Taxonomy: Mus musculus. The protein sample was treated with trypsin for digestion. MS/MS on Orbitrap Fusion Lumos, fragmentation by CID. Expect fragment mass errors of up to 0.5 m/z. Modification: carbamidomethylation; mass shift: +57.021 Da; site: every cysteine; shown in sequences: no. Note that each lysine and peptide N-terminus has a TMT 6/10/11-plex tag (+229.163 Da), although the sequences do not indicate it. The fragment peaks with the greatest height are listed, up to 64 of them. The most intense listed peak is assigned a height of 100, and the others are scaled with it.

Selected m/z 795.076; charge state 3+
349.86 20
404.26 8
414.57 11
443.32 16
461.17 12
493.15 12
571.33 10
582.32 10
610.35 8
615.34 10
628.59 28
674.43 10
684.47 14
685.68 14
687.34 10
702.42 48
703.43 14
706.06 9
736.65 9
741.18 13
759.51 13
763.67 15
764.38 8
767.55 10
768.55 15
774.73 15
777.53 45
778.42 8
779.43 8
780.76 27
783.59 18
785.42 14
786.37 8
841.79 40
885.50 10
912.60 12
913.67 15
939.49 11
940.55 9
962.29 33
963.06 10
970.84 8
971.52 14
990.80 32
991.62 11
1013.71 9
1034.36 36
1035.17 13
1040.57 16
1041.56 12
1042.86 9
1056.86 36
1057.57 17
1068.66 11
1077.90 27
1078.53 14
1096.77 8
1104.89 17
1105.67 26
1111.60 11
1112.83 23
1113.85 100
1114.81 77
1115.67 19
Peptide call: SSGPGSPLTGNAATEEVRGNPR (confidence 0.99)
Modifications: only the fixed ones
Calculated mass: 2382.2091 Da
Bonds covered: 13 of 21
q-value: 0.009
From protein: Collagen alpha-1(XII) chain (Col12a1, Q60847)
Residues: 797-818
Species: Mus musculus
Measured neutral mass: 2382.206 Da
Residues whose order the peaks leave open: P7-L8, G10-A12, T14-E16, V17-R18, G19-N20, P21-R22
Annotation: {"702.42": "b6", "841.79": "y16^2", "1056.86": "b20^2", "1034.36": "y21^2", "962.29": "y19^2", "990.80": "y20^2", "628.59": "b12^2", "349.86": "y6^2", "1057.57": "y9", "443.32": "y4", "1040.57": "y9-17", "913.67": "y18^2", "703.43": "b6+i", "912.60": "b8", "461.17": "b3", "1041.56": "y9-17+i", "939.49": "y8-17", "1111.60": "y10-17", "582.32": "y5-17", "615.34": "b5", "1013.71": "b9", "736.65": "y14^2", "940.55": "y8-17+i", "404.26": "b2"}